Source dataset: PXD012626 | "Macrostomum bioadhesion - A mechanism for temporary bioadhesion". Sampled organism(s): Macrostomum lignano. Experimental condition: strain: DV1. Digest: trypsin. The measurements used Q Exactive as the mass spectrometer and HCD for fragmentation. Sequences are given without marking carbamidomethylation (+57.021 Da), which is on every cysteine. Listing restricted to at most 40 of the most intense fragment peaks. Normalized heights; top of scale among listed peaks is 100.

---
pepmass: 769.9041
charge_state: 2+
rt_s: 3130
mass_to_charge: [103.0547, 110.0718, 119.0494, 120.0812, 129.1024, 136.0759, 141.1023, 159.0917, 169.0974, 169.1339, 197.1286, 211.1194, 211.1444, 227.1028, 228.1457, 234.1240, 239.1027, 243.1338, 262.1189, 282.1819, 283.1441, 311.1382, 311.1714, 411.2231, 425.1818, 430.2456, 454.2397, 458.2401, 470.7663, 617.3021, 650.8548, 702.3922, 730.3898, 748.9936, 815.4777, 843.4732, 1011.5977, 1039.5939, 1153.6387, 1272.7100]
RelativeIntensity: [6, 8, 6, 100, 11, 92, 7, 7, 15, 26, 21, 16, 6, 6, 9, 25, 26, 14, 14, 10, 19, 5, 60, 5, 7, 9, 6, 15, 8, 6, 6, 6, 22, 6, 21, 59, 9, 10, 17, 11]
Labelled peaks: immonium F at 120.08, immonium Y at 136.08, internal PVN at 311.17, b7 at 843.47, y2 at 239.10, internal PV-CO at 169.13, internal NF-CO at 234.12, b6 at 730.39, a7 at 815.48, internal PV at 197.13, internal FY-CO at 283.14, b10 at 1153.64, b2-NH3 at 211.12, internal PVNF at 458.24, internal NF at 262.12, b9 at 1039.59, b2 at 228.15, a9 at 1011.60, b8^2+ at 470.77, internal NFY at 425.18, internal PE at 227.10, b4 at 454.24, internal LP at 211.14, b11^2+ at 650.85, a6 at 702.39, b5 at 617.30, internal FY at 311.14
Interpretation: ARPEYLLPVNFYG
Confidence: 0.99
Modified residues: none; Precursor error: +0.5 ppm; Observed mass: 1537.794 Da; Residues whose order the peaks leave open: A1-R2, P3-E4, Y12-G13